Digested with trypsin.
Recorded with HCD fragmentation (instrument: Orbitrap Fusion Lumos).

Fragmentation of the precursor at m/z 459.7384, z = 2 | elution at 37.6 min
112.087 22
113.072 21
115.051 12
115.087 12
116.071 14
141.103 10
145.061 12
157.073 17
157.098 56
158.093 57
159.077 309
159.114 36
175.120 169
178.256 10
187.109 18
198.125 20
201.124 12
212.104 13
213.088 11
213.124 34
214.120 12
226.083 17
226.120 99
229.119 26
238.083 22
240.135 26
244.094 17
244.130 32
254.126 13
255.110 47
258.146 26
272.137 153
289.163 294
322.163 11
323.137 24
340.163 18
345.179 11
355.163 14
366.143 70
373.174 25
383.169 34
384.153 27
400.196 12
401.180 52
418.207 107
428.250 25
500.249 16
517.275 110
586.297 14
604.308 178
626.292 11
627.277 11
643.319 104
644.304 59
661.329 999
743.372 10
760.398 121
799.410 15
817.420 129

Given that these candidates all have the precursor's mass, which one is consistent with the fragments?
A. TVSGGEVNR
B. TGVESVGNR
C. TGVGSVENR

Choice C, TGVGSVENR. Matched b and y ions stand at 6 for A, 7 for B and 10 for C.

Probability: 99%
Annotated peaks: Imm-R-NH3 (112.087); internal GS (145.061); internal GV (157.098); y1-NH3 (158.093); b2 (159.077); internal SV-CO (159.114); y1 (175.120); internal SV (187.109); internal VE-CO (201.124); internal GVG (214.120); internal EN-H2O (226.083); internal VGS-H2O (226.120); internal VE (229.119); b3-H2O (240.135); internal EN (244.094); internal VGS (244.130); b3 (258.146); y2-NH3 (272.137); y2 (289.163); y6-H2O^2 (322.163); internal GSVE (373.174); y3-H2O (400.196); y3-NH3 (401.180); y3 (418.207); y4-NH3 (500.249); y4 (517.275); y5-H2O (586.297); y5 (604.308); y6-H2O (643.319); y6-NH3 (644.304); y6 (661.329); y7-NH3 (743.372); y7 (760.398); y8-H2O (799.410); y8 (817.420)